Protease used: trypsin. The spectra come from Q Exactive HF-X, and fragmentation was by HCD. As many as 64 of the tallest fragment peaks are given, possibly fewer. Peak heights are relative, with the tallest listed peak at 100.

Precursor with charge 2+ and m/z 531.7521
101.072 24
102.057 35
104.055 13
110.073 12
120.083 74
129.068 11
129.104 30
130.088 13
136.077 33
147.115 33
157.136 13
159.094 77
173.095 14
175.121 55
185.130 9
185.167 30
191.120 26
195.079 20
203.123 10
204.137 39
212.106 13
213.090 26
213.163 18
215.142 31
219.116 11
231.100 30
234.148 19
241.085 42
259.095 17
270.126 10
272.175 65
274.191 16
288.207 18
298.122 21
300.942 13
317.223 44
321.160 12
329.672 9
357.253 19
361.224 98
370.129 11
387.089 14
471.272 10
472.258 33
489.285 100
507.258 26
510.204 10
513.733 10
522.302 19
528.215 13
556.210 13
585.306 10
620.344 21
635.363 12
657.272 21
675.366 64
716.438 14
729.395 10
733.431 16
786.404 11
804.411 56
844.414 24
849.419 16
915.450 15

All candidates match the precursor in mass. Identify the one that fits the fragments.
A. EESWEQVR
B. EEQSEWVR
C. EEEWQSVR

Option C: EEEWQSVR. b and y ions matched: 4 for A, 4 for B and 7 for C.

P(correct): 99%
Fragment assignments:
ion	m/z
immonium Q	101.072
a1	102.057
immonium W	159.094
y1	175.121
a2	231.100
b2-H2O	241.085
b2	259.095
y2	274.191
y5-NH3²⁺	329.672
y3	361.224
b3-H2O	370.129
y4-H2O	471.272
y4-NH3	472.258
y4	489.285
b4-H2O	556.210
y5	675.366
y6-H2O	786.404
y6	804.411
y7-H2O	915.450